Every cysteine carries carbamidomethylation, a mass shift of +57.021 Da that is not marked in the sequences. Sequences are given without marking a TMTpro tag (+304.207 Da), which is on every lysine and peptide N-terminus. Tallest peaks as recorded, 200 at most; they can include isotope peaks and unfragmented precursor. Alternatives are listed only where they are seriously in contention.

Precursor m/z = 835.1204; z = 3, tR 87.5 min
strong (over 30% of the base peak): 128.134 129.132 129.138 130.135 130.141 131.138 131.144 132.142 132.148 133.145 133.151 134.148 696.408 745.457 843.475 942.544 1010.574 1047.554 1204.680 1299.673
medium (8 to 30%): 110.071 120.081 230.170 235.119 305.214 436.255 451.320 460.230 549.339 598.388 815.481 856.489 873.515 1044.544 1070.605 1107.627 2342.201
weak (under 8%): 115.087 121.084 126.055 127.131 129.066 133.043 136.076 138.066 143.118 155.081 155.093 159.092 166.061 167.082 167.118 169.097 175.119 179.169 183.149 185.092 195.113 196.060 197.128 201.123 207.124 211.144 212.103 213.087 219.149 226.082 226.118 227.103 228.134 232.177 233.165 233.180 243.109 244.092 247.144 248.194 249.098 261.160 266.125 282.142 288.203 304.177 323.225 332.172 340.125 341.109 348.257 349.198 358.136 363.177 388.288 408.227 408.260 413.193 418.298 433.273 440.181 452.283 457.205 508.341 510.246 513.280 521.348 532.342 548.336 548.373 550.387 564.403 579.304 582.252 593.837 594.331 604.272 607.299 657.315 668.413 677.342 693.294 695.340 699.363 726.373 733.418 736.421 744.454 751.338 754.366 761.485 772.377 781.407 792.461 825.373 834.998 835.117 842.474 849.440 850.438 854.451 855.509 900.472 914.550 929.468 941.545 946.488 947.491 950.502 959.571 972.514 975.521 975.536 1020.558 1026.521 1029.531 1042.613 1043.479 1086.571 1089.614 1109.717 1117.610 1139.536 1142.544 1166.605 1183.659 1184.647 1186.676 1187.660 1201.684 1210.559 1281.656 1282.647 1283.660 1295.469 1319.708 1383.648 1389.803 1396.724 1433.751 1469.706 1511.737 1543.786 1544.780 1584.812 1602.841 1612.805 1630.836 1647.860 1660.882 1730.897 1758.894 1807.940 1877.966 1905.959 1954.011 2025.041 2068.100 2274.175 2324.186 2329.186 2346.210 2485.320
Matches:
  MLFFVQNDPPHQFFK [firm]
Modified residues: only the fixed ones
Formula: C108[13C]14H177N23[15N]4O27S
Theoretical neutral mass: 2502.3379 Da
Matched intensity: 81%
Bonds covered: 14 of 14
Peak labels: 451.320: y1 | 598.388: y2 | 745.457: y3 | 873.515: y4 | 1010.574: y5 | 1107.627: y6 | 1204.680: y7 | 1319.708: y8 | 1433.751: y9 | 781.407: y10²⁺ | 1660.882: y11 | 1807.940: y12 | 2068.100: y14 | 436.255: b1 | 549.339: b2 | 696.408: b3 | 843.475: b4 | 942.544: b5 | 1070.605: b6 | 1184.647: b7 | 1299.673: b8 | 1396.724: b9 | 1630.836: b11 | 1758.894: b12 | 1905.959: b13 | 855.509: y4-H2O | 856.489: y4-NH3 | 1187.660: y7-NH3 | 594.331: y7-NH3²⁺ | 1543.786: y10-H2O | 1544.780: y10-NH3 | 1281.656: b8-H2O | 1282.647: b8-NH3 | 408.260: a1 | 521.348: a2 | 668.413: a3 | 815.481: a4 | 914.550: a5 | 1042.613: a6 | 1602.841: a11 | 1730.897: a12 | 1877.966: a13 | 835.117: prec³⁺ | 167.118: int. PP-CO | 185.092: int. DP-CO | 195.113: int. PP | 207.124: int. PH-CO | 213.087: int. DP | 219.149: int. FV-CO | 228.134: int. VQ | 233.165: int. LF-CO | 235.119: int. PH | 243.109: int. QN | 247.144: int. FV | 261.160: int. LF | 266.125: int. HQ | 332.172: int. PPH | 358.136: int. QND | 363.177: int. PHQ | 408.227: int. LFF | 413.193: int. HQF | 457.205: int. VQND | 460.230: int. PPHQ | 510.246: int. PHQF | 607.299: int. PPHQF | 657.315: int. PHQFF | 754.366: int. PPHQFF | 110.071: H immonium | 120.081: F immonium | 305.214: tag ion | 127.131: reporter | 128.134: reporter | 129.132: reporter | 129.138: reporter | 130.135: reporter | 130.141: reporter | 131.138: reporter | 131.144: reporter | 132.142: reporter | 132.148: reporter | 133.145: reporter | 133.151: reporter | 134.148: reporter | 121.084: F immonium 13C | 1283.660: b8-NH3 13C

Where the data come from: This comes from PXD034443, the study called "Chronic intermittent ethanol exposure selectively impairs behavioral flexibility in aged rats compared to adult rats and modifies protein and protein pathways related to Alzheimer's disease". Organism of origin: Rattus norvegicus. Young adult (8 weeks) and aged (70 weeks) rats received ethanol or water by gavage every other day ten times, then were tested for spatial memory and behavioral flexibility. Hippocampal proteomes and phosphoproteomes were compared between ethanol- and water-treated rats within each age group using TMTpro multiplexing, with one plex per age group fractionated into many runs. Experimental condition: material: hippocampus; time: aged (70 weeks old at start); tmt mix: ethanol gavage and water gavage rats; fraction: 23. Protease: trypsin. Instrument of acquisition: Q Exactive HF.